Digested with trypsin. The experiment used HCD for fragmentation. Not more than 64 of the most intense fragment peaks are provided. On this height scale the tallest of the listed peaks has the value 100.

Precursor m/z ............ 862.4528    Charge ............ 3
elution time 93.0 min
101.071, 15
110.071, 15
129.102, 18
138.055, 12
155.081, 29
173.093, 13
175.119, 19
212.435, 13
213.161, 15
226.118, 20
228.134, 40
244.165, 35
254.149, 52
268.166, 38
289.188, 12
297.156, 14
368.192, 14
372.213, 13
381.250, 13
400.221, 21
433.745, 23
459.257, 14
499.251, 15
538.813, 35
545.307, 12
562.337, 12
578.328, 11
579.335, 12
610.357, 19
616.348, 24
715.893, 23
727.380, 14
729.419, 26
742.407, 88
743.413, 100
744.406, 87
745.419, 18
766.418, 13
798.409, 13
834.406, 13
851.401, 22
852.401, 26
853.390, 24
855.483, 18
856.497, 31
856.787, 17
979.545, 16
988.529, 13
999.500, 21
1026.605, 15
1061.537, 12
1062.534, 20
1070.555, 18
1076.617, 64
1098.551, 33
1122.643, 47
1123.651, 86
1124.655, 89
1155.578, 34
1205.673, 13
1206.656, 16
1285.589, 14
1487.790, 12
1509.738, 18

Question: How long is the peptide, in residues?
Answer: The peptide has 27 residues.

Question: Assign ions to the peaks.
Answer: y1 +R 175.119, y5 545.307, y6 +A 616.348, y7 +L 729.419, y8^2+ +H 433.745, y9 +L 979.545, y10 +P 1076.617, y10^2+ 538.813, y11 +E 1205.673, y14^2+ +PGA 715.893, y15 +G 1487.790, y15^2+ 744.406, b7 727.380, b8 +A 798.409, b11 +GGS 999.500, b12 +V 1098.551, b13 +G 1155.578, b17 1509.738, a12 1070.555, precursor-NH3^3+ 856.787, int(PGA) 226.118, int(VGP) 254.149, H immonium 110.071, y11 isotope 1206.656

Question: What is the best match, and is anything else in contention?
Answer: RGEELAAAGGSVGPGAEPLHLAGLAER
Certainty: 0.99
Also possible: none
Likely also present: ATVQPLPQAAGPSNQPGLLPSVSQPK/3 at m/z 861.47, with b2 173.093, y2 244.165, b4 400.221, y4 459.257, b6 610.357, y7 742.407, y8 855.483, y11 1122.643